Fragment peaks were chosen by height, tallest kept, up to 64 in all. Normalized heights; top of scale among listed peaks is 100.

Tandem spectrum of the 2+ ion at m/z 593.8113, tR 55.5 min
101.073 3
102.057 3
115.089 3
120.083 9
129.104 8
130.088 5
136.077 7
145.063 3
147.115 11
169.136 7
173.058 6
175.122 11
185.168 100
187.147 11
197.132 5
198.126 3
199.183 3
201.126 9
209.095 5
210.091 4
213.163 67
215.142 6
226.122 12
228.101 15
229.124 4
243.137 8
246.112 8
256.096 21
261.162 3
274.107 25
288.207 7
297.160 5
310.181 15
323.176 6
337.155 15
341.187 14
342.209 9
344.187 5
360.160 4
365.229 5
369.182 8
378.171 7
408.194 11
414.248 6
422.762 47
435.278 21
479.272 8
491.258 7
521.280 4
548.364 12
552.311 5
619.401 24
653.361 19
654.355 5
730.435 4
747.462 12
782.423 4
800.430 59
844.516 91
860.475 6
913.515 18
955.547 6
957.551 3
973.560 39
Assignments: y1 +K at 147.115; y2 +Y at 310.181; y4 +EL at 552.311; y5 +T at 653.361; y6 +F at 800.430; y7 +I at 913.515; b2 +DG at 173.058; b3 +T at 274.107; y1-18 at 129.104; y1-17 at 130.088; y6-18 at 782.423; b3-18 at 256.096; b4-18 at 369.182; a2 at 145.063; a3 at 246.112; int TEL at 344.187; int FTE-18 at 360.160; int FTE at 378.171; int IFTE at 491.258; immonium E at 102.057; immonium F at 120.083; immonium Y at 136.077
Call: DGTIFTELYK, secure
Modified residues: none
Chemical formula: C55H83N11O18
Precursor mass error: +13.7 ppm
Share of listed intensity explained: 29%
From protein: ABC transporter ATP-binding protein (bceA, A0A1D2L1R2)
Probably co-isolated: VIEPQALFIR [z=2] - y1 at 175.122; b2 at 213.163; y2 at 288.207; b3 at 342.209; y3 at 435.278; y4 at 548.364; y5 at 619.401; y6 at 747.462; y7 at 844.516; y8 at 973.560

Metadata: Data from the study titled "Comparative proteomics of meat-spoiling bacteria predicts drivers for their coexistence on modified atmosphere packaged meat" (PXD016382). Sample conditions: material: bacterial cells; medium: meat simulation medium; time: exponential growth phase. For digestion, trypsin was used. The mass spectrometer used was Q Exactive HF-X, with HCD as the fragmentation method.